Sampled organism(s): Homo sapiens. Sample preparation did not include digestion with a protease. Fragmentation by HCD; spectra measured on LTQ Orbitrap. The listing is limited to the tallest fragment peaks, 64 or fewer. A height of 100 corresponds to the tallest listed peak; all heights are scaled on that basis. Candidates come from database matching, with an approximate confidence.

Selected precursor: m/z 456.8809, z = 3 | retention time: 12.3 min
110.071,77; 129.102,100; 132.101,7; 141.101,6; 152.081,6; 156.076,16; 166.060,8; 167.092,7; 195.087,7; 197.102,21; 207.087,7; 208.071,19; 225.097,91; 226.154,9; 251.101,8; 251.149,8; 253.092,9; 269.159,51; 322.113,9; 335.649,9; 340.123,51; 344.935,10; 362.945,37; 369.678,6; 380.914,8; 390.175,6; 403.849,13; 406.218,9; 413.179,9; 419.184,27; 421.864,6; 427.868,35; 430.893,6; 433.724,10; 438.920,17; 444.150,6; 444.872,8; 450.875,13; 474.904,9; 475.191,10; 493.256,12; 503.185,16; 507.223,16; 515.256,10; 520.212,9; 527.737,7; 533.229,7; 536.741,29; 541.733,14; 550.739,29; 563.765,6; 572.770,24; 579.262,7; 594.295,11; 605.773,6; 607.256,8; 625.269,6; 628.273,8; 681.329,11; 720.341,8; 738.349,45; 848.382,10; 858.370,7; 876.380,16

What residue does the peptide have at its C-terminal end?
Residue: leucine or isoleucine (L/I).

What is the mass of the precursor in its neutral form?
The expression (m/z − 1.00728) × 3 evaluates to 1367.621 Da.

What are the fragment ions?
ion	m/z
y1 +L	132.101
y2 +H	269.159
y3 +H	406.218
y5 +TS	594.295
y6 +S	681.329
y7 +G	738.349
y7++	369.678
y8++ +K	433.724
y9++ +Y	515.256
y10++ +D	572.770
y11+++ +H	427.868
b2 +SH	225.097
b3 +D	340.123
b4 +Y	503.185
b8	876.380
b10++ +SH	550.739
y2-H2O	251.149
y7-H2O	720.341
y10-H2O++	563.765
b2-H2O	207.087
b3-H2O	322.113
b6-H2O++	335.649
b8-H2O	858.370
b10-H2O++	541.733
a2	197.102
a4	475.191
a8	848.382
precursor-H2O+++	450.875
int. HD	253.092
int. STSH	413.179
immonium H	110.071

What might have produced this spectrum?
SHDYKGSTSHHL
Posterior probability: 0.99